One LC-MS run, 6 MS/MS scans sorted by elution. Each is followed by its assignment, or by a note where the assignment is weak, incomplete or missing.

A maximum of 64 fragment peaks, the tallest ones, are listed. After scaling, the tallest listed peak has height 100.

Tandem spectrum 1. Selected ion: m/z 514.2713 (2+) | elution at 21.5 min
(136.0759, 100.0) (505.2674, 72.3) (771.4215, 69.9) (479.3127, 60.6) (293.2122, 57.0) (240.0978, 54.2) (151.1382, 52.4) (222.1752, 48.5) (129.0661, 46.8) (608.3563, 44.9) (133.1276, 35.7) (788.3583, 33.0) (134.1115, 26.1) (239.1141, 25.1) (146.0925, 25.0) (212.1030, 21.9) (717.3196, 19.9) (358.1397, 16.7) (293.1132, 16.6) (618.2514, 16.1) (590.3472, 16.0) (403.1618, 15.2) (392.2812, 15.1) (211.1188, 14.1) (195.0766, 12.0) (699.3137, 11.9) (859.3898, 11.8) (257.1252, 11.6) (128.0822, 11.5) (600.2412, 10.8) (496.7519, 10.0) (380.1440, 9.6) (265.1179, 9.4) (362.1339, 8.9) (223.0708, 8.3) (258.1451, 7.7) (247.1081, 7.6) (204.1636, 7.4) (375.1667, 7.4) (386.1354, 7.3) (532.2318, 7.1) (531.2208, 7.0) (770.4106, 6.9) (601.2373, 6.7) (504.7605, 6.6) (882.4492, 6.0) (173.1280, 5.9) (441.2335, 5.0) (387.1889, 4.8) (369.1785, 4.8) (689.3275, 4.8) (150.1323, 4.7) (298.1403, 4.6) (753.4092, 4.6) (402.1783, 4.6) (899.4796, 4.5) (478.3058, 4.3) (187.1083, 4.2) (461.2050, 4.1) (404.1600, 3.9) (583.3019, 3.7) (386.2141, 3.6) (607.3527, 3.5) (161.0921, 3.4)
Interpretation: QQYESVAAK[Label:2H(4)], high, 99%
Molecular formula: C44H66[2H]4N12O16; Calculated monoisotopic mass: 1026.5284 Da; Precursor mass error: -0.3 ppm; Cleavages seen: 8 of 8; From protein: Vimentin (VIM, P08670); Position in protein: 274-282; Protein's organism: Homo sapiens
Fragment assignments: y1+ at 151.1382 | y2+ at 222.1752 | y3+ at 293.2122 | y4+ at 392.2812 | y5+ at 479.3127 | y6+ at 608.3563 | y7+ at 771.4215 | y7++ at 386.2141 | y8+ at 899.4796 | b2+ at 257.1252 | y1-H2O+ at 133.1276 | y1-NH3+ at 134.1115 | y2-H2O+ at 204.1636 | y6-H2O+ at 590.3472 | y7-H2O+ at 753.4092 | y8-NH3+ at 882.4492 | y8-H2O++ at 441.2335 | b2-H2O+ at 239.1141 | b2-NH3+ at 240.0978 | b3-H2O+ at 402.1783 | b3-NH3+ at 403.1618 | b4-H2O+ at 531.2208 | b5-H2O+ at 618.2514 | b6-H2O+ at 717.3196 | b7-H2O+ at 788.3583 | b8-H2O+ at 859.3898 | prec-H2O++ at 505.2674 | int(SV) at 187.1083 | int(SVA) at 258.1451 | int(YE-CO) at 265.1179 | int(YE) at 293.1132 | int(YES-H2O) at 362.1339 | int(YES) at 380.1440 | int(ESVA) at 387.1889 | immonium Y at 136.0759

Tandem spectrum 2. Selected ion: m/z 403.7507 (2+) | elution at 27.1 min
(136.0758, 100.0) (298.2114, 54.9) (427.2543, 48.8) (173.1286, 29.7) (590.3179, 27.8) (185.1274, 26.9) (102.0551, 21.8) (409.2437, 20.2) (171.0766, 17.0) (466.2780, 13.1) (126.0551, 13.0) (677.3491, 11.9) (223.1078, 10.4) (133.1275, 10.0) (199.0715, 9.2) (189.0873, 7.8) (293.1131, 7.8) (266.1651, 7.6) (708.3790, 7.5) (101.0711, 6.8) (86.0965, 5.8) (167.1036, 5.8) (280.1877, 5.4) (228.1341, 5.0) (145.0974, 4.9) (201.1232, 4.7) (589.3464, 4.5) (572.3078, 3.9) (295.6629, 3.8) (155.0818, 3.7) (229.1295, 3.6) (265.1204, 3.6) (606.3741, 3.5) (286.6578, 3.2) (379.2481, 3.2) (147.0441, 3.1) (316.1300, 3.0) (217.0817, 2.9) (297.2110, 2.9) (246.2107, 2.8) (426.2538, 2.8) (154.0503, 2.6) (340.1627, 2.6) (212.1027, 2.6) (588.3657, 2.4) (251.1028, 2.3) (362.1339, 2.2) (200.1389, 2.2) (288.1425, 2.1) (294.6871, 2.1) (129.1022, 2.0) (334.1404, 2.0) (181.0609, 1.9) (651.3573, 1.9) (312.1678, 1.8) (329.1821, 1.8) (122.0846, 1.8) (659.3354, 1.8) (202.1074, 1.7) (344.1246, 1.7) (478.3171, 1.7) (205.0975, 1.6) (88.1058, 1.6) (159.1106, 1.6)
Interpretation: TVQVIK[Label:2H(4)]D, low, 60%
Fragment assignments: y2+ at 266.1651 | y3+ at 379.2481 | y4+ at 478.3171 | y5+ at 606.3741 | b2+ at 201.1232 | b3+ at 329.1821 | y5-H2O+ at 588.3657 | y5-NH3+ at 589.3464 | y5-H2O++ at 294.6871 | a2+ at 173.1286 | immonium L/I at 86.0965 | immonium Q at 101.0711

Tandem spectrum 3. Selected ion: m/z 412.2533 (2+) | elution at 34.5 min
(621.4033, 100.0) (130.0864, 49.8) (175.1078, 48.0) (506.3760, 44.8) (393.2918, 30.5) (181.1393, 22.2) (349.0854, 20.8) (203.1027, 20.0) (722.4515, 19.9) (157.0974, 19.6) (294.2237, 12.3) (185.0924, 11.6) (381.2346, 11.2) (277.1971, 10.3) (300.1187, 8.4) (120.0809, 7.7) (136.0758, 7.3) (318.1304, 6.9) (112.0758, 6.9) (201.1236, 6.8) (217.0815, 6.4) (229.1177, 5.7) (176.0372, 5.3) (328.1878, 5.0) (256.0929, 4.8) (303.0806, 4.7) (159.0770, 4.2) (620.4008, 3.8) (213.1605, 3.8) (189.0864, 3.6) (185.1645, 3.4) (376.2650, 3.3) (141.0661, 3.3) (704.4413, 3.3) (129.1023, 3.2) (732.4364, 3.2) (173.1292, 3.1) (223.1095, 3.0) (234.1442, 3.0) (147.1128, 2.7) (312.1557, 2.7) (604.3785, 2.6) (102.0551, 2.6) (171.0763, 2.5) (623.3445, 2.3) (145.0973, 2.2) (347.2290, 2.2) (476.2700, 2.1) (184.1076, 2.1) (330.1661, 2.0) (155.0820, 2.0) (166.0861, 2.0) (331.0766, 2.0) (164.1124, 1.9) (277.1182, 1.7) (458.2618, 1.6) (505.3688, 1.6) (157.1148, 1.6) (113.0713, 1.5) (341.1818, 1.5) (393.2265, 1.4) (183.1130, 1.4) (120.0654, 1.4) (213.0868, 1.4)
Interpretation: TTDIVIR[Label:13C(6)], high, 99%
Molecular formula: C29[13C]6H64N10O12; Calculated monoisotopic mass: 822.4906 Da; Precursor mass error: +1.7 ppm; Cleavages seen: 6 of 6; From protein: (E3-independent) E2 ubiquitin-conjugating enzyme (UBE2O, Q9C0C9); Position in protein: 655-661; Protein's organism: Homo sapiens
Fragment assignments: y1+ at 181.1393 | y2+ at 294.2237 | y3+ at 393.2918 | y4+ at 506.3760 | y5+ at 621.4033 | y6+ at 722.4515 | b2+ at 203.1027 | b3+ at 318.1304 | y1-NH3+ at 164.1124 | y2-NH3+ at 277.1971 | y3-NH3+ at 376.2650 | y5-NH3+ at 604.3785 | y6-H2O+ at 704.4413 | b2-H2O+ at 185.0924 | b3-H2O+ at 300.1187 | a2+ at 175.1078 | int(IV-CO) at 185.1645 | int(TD-CO) at 189.0864 | int(DI-CO) at 201.1236 | int(IV) at 213.1605 | int(TD) at 217.0815 | int(DI) at 229.1177 | int(TDI-H2O) at 312.1557 | int(DIV) at 328.1878 | int(TDI) at 330.1661

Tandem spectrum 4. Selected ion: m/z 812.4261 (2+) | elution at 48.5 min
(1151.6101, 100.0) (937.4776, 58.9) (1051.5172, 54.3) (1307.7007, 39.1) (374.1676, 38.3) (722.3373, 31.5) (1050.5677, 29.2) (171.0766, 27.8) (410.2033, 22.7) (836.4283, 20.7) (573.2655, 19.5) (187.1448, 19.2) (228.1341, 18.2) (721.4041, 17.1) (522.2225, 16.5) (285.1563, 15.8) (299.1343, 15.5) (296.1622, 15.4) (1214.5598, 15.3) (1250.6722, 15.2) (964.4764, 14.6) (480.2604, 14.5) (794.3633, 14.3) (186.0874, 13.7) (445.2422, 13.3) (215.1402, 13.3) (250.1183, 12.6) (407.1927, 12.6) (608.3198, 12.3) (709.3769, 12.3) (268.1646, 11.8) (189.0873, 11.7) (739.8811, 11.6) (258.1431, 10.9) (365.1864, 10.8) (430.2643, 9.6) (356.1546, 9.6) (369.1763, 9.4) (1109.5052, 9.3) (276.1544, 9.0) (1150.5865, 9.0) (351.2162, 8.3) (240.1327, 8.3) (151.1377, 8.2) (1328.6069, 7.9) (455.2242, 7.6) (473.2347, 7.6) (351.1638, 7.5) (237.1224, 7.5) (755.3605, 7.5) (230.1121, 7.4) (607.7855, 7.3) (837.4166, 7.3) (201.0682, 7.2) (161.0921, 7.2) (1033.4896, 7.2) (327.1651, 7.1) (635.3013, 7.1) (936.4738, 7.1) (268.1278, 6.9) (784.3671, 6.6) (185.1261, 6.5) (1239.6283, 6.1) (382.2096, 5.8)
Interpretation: STQGVTLTDLQEAEK[Label:2H(4)], high, 99%
Molecular formula: C67H110[2H]4N18O28; Calculated monoisotopic mass: 1622.8301 Da; Precursor mass error: +4.6 ppm; Cleavages seen: 12 of 14; From protein: Protein phosphatase 1 regulatory subunit 12A (PPP1R12A, O14974); Position in protein: 695-709; Protein's organism: Homo sapiens
Fragment assignments: y1+ at 151.1377 | y3+ at 351.2162 | y4+ at 480.2604 | y5+ at 608.3198 | y6+ at 721.4041 | y7+ at 836.4283 | y8+ at 937.4776 | y9+ at 1050.5677 | y10+ at 1151.6101 | y11+ at 1250.6722 | y12+ at 1307.7007 | b2+ at 189.0873 | b4+ at 374.1676 | b5+ at 473.2347 | y7-NH3++ at 410.2033 | y13-H2O++ at 709.3769 | b2-H2O+ at 171.0766 | b3-H2O+ at 299.1343 | b4-H2O+ at 356.1546 | b5-H2O+ at 455.2242 | a2+ at 161.0921 | a5+ at 445.2422 | int(QG) at 186.0874 | int(TL-CO) at 187.1448 | int(TL) at 215.1402 | int(TQ) at 230.1121 | int(GVT-H2O) at 240.1327 | int(GVT) at 258.1431 | int(QGV) at 285.1563

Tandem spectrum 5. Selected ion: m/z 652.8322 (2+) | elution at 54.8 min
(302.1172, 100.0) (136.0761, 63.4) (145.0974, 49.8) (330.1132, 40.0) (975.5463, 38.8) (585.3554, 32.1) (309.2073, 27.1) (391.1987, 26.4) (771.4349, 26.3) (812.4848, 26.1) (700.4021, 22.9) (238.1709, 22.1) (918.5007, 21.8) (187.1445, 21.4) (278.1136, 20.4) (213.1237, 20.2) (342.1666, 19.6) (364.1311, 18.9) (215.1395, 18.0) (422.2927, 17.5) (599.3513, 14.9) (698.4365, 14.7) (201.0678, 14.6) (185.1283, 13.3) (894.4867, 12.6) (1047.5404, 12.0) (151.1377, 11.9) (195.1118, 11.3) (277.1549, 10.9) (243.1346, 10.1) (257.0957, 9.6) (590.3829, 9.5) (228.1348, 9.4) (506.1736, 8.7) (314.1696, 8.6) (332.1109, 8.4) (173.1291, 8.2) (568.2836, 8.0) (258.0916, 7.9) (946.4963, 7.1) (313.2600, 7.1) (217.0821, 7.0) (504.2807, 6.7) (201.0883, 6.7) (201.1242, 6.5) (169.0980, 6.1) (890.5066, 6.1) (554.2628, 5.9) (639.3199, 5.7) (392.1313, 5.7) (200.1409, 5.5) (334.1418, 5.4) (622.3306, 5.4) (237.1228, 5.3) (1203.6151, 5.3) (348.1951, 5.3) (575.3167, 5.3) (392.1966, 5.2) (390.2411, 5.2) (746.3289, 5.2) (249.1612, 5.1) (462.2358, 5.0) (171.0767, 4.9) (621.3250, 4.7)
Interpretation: TC[+125.0477]YNIYLASK[+4.0251], fairly high, 90%
Fragment assignments: y1+ at 151.1377 | y2+ at 238.1709 | y3+ at 309.2073 | y4+ at 422.2927 | y5+ at 585.3554 | y6+ at 698.4365 | y7+ at 812.4848 | y8+ at 975.5463 | y9+ at 1203.6151 | b2+ at 330.1132 | a2+ at 302.1172 | int(LA) at 185.1283 | int(NI-CO) at 200.1409 | int(NI) at 228.1348 | int(IY-CO) at 249.1612 | int(IY) at 277.1549 | int(YN) at 278.1136 | int(YLA) at 348.1951 | int(C[+125.0477]Y-CO) at 364.1311 | int(IYL) at 390.2411 | int(YNI) at 391.1987 | int(C[+125.0477]Y) at 392.1313 | int(NIYL) at 504.2807 | int(C[+125.0477]YN) at 506.1736 | int(YNIY) at 554.2628 | immonium Y at 136.0761

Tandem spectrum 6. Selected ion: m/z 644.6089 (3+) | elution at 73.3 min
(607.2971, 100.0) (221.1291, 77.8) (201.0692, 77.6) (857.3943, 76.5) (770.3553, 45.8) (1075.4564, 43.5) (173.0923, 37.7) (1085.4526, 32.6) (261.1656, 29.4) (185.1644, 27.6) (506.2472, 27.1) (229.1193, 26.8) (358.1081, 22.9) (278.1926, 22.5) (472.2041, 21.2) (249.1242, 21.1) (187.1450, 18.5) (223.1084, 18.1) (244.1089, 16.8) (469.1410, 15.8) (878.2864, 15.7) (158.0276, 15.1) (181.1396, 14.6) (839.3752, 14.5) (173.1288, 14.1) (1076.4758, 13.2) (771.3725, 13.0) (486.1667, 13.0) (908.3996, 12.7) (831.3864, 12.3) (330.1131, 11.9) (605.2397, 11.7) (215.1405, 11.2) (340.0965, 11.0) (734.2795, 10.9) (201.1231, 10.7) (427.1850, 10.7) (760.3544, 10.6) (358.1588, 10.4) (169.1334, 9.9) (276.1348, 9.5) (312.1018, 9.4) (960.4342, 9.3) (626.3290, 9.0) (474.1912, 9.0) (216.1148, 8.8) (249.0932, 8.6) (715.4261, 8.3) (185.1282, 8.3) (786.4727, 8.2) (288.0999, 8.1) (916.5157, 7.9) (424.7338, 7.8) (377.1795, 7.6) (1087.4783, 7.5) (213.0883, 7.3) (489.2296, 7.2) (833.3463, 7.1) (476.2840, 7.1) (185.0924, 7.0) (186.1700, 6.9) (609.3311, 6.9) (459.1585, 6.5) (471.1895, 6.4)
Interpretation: TFQC[+125.0477]ELC[+125.0477]SYTC[+125.0477]PR[+6.0201], fairly high, 90%
From protein: Transcriptional repressor CTCF (CTCF, P49711); Position in protein: 265-277; Protein's organism: Homo sapiens
Fragment assignments: y1+ at 181.1396 | y2+ at 278.1926 | y3+ at 506.2472 | y4+ at 607.2971 | y5+ at 770.3553 | y6+ at 857.3943 | y7+ at 1085.4526 | b2+ at 249.1242 | b3+ at 377.1795 | b4+ at 605.2397 | b5+ at 734.2795 | y2-NH3+ at 261.1656 | y3-NH3+ at 489.2296 | y6-H2O+ at 839.3752 | y11-H2O++ at 833.3463 | a2+ at 221.1291 | int(FQ) at 276.1348 | int(TC[+125.0477]-H2O) at 312.1018 | int(TC[+125.0477]) at 330.1131 | int(C[+125.0477]E-H2O) at 340.0965 | int(C[+125.0477]E) at 358.1081 | int(C[+125.0477]EL) at 471.1895 | int(QC[+125.0477]E) at 486.1667

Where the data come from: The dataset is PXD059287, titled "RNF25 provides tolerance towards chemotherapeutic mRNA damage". The specimen is from Homo sapiens. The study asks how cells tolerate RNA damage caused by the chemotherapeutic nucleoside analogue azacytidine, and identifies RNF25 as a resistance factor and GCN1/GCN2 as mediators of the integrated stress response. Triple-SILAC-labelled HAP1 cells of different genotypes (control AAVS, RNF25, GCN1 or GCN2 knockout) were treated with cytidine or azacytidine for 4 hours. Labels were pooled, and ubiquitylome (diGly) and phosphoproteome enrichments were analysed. Recorded for this sample: strain: HAP1; material: cells; dose: 5 µM; time: 4 hours; extract: diGly (ubiquitin remnant) peptide enrichment. Protease: trypsin. Instrument and fragmentation method: Q Exactive Plus, HCD.